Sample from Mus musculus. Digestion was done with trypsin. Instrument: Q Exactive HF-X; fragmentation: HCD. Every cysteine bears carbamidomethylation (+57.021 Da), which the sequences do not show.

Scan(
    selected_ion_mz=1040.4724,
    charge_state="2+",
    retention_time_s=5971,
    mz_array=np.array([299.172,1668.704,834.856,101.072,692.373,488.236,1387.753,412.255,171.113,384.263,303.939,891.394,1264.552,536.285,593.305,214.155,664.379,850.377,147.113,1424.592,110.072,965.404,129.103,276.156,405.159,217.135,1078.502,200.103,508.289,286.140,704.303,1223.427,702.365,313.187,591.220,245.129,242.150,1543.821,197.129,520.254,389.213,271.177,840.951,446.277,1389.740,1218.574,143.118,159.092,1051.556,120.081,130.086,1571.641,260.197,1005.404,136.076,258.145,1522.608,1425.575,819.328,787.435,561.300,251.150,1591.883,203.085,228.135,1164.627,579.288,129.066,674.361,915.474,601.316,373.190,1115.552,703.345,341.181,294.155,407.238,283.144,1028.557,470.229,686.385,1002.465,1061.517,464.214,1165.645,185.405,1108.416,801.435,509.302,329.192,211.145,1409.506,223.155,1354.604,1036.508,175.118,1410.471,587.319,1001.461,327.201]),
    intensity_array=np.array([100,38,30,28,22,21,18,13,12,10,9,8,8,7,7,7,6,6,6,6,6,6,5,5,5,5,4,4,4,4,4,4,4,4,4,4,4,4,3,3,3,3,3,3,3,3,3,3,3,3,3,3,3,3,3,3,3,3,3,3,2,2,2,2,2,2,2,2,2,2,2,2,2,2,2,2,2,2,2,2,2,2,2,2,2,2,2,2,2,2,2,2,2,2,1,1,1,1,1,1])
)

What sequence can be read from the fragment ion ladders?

Precursor record: m/z 1040.4724 | charge 2+ | neutral mass 2078.930 Da.

Reading from the C-terminal end, the y series starts at water plus a proton (19.018):
y1 147.113: +128.095 = K
y2 260.197: +113.084 = L/I
y3 446.277: +186.080 = W
y4 561.300: +115.023 = D
y6 850.377: +289.077 = a gap, perhaps C(+57.02) + E
y7 965.404: +115.027 = D
y(n) 1264.552: +299.148 = a gap, perhaps L/I + W
y(n) 1424.592: +160.040 = C(+57.02)
y(n) 1571.641: +147.049 = F
y(n) 1668.704: +97.063 = P
The last y ion falls 411.23 short of MH+, which corresponds to a stretch that the mass alone does not identify

Reading the b ions from the N-terminus, with a proton (1.007) as the start:
b2 171.113: +170.106 = a gap, perhaps A + V, or G + L/I
b3 299.172: +128.059 = Q
b4 412.255: +113.083 = L/I
b5 509.302: +97.047 = P
b(n) 1002.465: +493.163 = a stretch that the mass alone does not identify
b(n) 1115.552: +113.087 = L/I

Given the precursor mass, the b ion at 1002.465 and the y ion at 1264.552 break bonds that are 186.07 apart: a gap, perhaps W, or A + D, or E + G

Putting the steps together: {170.106}QLPFC{186.07}LD{289.077}DWLK. This is not a full sequence. L = Leu or Ile.

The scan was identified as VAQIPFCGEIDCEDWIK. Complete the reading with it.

VA weighs 170.106, for the gap of 170.106.
GE weighs 186.064, for the gap of 186.07.
C[+57.0215]E weighs 289.073, for the gap of 289.077.
Whole peptide: calculated 2078.944 Da, measured 2078.930.

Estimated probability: 90%
Assigned peaks:
101.072: Imm-Q
120.081: Imm-F
129.103: y(1)-18
130.086: y(1)-17
143.118: a(2)
147.113: y(1)
159.092: Imm-W
171.113: b(2)
200.103: int. AQ
211.145: int. IP
214.155: int. QI-28
217.135: int. PF-28
242.150: int. QI
245.129: int. PF
260.197: y(2)
271.177: a(3)
299.172: b(3)
313.187: int. AQI
384.263: a(4)
405.159: int. PFC
412.255: b(4)
446.277: y(3)
509.302: b(5)
561.300: y(4)
591.220: int. PFCGE
704.303: int. PFCGEI
834.856: y(13)^2
850.377: y(6)
891.394: y(14)^2
965.404: y(7)
1002.465: b(9)
1115.552: b(10)
1264.552: y(10)
1424.592: y(11)
1571.641: y(12)
1668.704: y(13)